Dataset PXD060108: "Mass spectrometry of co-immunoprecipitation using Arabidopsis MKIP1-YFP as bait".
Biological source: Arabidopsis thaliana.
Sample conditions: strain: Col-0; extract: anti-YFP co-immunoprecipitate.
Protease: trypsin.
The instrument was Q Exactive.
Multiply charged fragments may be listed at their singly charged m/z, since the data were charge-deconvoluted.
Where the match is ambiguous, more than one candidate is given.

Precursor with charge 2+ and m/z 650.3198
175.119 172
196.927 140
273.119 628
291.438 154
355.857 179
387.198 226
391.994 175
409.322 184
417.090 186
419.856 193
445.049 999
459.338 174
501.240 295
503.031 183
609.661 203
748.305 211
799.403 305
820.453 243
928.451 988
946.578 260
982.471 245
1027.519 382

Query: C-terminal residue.
The residue is arginine (R).

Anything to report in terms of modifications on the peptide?
Negative.

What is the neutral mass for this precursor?
First m/z − 1.00728, then × 2: 1298.625 Da.

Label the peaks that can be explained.
175.119 (y1+), 273.119 (b3+), 387.198 (y3+), 501.240 (b5+), 799.403 (b8+), 928.451 (y8+), 1027.519 (y9+)

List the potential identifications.
  SGQVEANLNPDR - 99%

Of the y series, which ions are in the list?
y1, y3, y8 and y9.

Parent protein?
Myosin-3 (VIII-A, F4I507), residues 1087 to 1098; number of other genes with the same peptide: 4.